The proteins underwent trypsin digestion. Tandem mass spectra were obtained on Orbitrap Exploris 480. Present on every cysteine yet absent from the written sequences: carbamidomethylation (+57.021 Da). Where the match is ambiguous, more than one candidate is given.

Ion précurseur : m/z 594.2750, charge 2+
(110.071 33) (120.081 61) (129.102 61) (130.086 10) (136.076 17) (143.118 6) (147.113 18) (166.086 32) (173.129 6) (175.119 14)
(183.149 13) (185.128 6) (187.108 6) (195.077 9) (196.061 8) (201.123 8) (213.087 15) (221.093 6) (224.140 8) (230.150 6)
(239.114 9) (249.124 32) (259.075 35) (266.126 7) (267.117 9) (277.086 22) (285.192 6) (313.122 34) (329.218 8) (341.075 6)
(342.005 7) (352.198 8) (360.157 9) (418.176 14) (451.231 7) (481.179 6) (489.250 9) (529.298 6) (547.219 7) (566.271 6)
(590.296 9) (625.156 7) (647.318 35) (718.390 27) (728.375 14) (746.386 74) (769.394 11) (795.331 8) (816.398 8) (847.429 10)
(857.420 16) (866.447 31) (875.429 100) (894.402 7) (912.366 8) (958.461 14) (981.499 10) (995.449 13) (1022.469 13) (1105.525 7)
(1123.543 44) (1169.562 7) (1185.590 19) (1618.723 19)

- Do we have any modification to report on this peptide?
  Yes. Present: oxidation on M9.

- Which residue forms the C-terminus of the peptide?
  It is phenylalanine (F).

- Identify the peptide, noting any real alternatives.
  KTVCTGVEM[Oxidation]F
Assignment confidence: 99%

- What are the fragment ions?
  m/z 166.086: y1
m/z 313.122: y2
m/z 230.150: b2
m/z 329.218: b3
m/z 489.250: b4
m/z 590.296: b5
m/z 647.318: b6
m/z 746.386: b7
m/z 875.429: b8
m/z 1022.469: b9
m/z 249.124: y2-CH4SO
m/z 795.331: y7-CH4SO
m/z 894.402: y8-CH4SO
m/z 995.449: y9-CH4SO
m/z 728.375: b7-H2O
m/z 857.420: b8-H2O
m/z 958.461: b9-CH4SO
m/z 718.390: a7
m/z 847.429: a8
m/z 418.176: int. VCTG
m/z 120.081: Imm-F

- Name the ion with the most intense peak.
  The peak at m/z 875.429 is the ion b8, which here means the first 8 residues (KTVCTGVE), charge 1+.

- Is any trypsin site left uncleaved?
  1; cleavage was missed after K1.

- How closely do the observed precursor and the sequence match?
  With a calculated m/z of 594.2754, the error comes to -0.7 ppm.

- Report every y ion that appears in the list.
  y1 and y2.